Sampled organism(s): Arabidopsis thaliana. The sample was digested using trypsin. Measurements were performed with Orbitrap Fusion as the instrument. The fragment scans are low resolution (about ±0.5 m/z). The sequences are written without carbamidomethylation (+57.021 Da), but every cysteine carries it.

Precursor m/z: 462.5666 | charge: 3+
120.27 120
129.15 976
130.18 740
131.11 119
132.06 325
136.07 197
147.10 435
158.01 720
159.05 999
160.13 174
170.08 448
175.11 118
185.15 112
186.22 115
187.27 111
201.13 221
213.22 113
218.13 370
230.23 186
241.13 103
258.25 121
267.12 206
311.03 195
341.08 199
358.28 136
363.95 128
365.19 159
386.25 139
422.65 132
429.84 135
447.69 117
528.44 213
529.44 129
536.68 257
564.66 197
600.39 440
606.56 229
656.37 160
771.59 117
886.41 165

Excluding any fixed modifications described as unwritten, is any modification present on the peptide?
No modifications to list.

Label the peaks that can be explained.
y1 +K (147.10), y2 +A (218.13), y3 +F (365.19), y5 +KY (656.37), y6^2 +D (386.25), y7 +D (886.41), y9^2 +GK (536.68), y10^2 +G (564.66), y11^2 +A (600.39), b3^2 +WAG (158.01), b8^2 (429.84), y1-H2O (129.15), y2-NH3 (201.13), Y immonium (136.07), W immonium (159.05)

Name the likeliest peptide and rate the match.
#1 WAGGKDDKYFAK (prob. 99%)

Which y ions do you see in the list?
y1, y2, y3, y5, y6, y7, y9, y10 and y11.

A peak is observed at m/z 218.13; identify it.
The ion observed at m/z 218.13 is y2. It represents the last 2 residues (AK), charge 1+.

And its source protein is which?
Eukaryotic translation initiation factor 3 subunit B (TIF3B1, Q9C5Z1), residues 322 to 333; the same sequence is also encoded elsewhere (other genes: 3).